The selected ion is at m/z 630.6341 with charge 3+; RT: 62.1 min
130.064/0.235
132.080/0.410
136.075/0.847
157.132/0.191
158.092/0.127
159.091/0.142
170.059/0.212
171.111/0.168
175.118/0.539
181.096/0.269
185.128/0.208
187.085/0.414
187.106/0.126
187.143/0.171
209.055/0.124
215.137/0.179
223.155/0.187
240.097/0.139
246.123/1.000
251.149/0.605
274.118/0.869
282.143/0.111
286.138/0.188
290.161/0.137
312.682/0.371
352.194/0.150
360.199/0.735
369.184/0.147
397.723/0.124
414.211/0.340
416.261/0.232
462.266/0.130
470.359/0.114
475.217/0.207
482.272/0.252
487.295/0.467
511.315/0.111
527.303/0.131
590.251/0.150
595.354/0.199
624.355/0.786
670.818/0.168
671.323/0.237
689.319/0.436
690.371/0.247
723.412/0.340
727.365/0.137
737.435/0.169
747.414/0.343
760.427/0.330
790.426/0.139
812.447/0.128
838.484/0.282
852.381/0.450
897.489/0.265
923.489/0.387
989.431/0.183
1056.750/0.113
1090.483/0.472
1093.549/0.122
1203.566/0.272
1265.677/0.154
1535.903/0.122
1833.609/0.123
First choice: SWYLHLTHYVDDQGR
Assignment confidence: near certain, 98%
Mods: none | Precursor mass error: -2.7 ppm | Cleavages seen: 12 of 14 | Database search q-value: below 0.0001 | Taxon: Nitrospira moscoviensis | Precursor neutral mass: 1888.880 Da
Identified fragments: 136.08 [Imm-Y], 158.09 [y1-17], 159.09 [Imm-W], 175.12 [y1], 246.12 [a2], 274.12 [b2], 352.19 [HLT internal], 360.20 [y3], 414.21 [YLH internal], 475.22 [y4], 590.25 [y5], 670.82 [y11(2+)], 671.32 [y11(2+) iso1], 689.32 [y6], 727.37 [y12(2+)], 852.38 [y7], 989.43 [y8], 1090.48 [y9], 1203.57 [y10]
Probably mixed in: RPDLLQAEQTLHAAVAR [z=3] - 369.18 [b3], 416.26 [y4], 482.27 [b4], 487.30 [y5], 595.35 [b5], 624.36 [y6], 723.41 [b6], 737.44 [y7], 838.48 [y8], 923.49 [b8], 1265.68 [b11]

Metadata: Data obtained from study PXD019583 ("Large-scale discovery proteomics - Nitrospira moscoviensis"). The sample comes from Nitrospira moscoviensis. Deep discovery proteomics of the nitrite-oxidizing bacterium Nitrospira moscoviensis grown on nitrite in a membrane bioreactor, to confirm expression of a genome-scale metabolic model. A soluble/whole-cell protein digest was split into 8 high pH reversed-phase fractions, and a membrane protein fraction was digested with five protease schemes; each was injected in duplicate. The sample: run type: fraction series; strain: M-1; genome: NZ_CP011801.1; material: cells; medium: NOB mineral salts medium with nitrite; setting: membrane bioreactor, steady state; extract: soluble protein fraction, high pH reversed-phase fractionated; fraction: high pH fraction 8. Proteins were digested with trypsin. Source instrument: Q Exactive.